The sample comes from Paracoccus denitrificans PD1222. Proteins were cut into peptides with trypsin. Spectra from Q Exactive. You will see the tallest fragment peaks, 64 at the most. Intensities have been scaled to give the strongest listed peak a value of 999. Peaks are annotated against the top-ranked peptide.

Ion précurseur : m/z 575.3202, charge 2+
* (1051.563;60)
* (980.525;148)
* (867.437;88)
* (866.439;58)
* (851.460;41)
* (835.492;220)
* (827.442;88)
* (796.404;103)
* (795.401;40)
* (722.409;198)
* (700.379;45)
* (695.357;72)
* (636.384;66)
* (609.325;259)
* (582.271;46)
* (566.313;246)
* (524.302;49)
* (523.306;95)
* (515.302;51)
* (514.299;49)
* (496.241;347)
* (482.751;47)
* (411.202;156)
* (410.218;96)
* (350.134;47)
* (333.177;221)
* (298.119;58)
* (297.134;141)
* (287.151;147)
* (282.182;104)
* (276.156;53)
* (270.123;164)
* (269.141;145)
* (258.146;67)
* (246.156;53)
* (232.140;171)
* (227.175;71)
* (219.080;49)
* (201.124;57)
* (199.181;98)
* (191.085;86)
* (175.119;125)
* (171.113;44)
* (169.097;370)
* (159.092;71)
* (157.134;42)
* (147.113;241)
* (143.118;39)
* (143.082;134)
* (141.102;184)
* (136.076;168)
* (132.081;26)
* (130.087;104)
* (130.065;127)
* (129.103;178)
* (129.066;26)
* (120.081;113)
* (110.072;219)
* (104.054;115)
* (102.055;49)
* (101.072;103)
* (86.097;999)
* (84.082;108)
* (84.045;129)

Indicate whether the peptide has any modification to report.
No.

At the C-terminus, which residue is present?
That is lysine (K).

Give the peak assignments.
y1 +K 147.113, y2 +E 276.156, y3 +G 333.177, y4 +Y 496.241, y5 +I 609.325, y6 +L 722.409, y7 +L 835.492, y1-H2O 129.103, y1-NH3 130.087, y2-H2O 258.146, b2-H2O 297.134, b2-NH3 298.119, b3-H2O 410.218, b3-NH3 411.202, b4-H2O 523.306, b5-H2O 636.384, a1 101.072, a2 287.151, parent-H2O++ 566.313, int. LL-CO 199.181, int. LL 227.175, int. YGE 350.134, imm E-H2O 84.045, imm K-NH3 84.082, imm L/I 86.097, imm E 102.055, imm Y 136.076, imm W 159.092

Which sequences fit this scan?
QWLLIYGEK (confidence 0.99)

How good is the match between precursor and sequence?
Computed m/z 575.3188, giving +2.5 ppm error.

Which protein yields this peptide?
Transcriptional regulator, MerR family (Pden_2866, A1B606), residues 69 to 77.

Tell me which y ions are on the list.
y1, y2, y3, y4, y5, y6 and y7.

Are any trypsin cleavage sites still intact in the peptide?
The peptide contains none.